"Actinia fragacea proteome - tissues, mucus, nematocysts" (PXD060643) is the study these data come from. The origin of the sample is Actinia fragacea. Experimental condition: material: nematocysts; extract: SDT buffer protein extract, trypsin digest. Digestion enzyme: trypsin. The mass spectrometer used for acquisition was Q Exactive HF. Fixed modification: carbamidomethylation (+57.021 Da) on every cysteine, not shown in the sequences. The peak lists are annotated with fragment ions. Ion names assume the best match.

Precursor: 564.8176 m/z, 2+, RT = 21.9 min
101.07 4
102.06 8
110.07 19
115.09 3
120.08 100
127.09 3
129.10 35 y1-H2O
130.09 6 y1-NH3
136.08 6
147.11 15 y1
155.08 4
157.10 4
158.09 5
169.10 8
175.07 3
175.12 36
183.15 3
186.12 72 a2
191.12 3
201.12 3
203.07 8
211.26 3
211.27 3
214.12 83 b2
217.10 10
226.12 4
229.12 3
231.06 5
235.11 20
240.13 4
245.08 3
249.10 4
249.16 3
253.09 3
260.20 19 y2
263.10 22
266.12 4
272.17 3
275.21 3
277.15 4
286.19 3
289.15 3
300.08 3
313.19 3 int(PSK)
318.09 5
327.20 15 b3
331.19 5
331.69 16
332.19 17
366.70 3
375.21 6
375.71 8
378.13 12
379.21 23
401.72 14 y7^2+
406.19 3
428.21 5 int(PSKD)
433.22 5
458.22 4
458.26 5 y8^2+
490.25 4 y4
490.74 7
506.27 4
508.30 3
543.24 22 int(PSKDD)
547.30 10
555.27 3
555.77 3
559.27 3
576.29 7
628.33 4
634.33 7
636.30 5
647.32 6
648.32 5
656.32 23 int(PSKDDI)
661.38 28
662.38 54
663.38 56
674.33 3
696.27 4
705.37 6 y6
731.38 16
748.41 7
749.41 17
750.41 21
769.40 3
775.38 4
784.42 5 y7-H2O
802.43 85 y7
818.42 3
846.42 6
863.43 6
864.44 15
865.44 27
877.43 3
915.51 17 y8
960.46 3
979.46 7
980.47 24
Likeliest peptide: NVIPSKDDIK
Probability: 99%
Not ruled out: none in contention
Precursor error: +1.8 ppm
Matched intensity: 35%
Bonds covered: 6 of 9
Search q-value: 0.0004
Neutral mass: 1127.621 Da
Apparently also in the isolation window: FDDSPGGFKR, charge 2, m/z 563.27; its peaks: y1 175.12, b2 263.10, b3 378.13, y6 661.38, y7 748.41, y8 863.43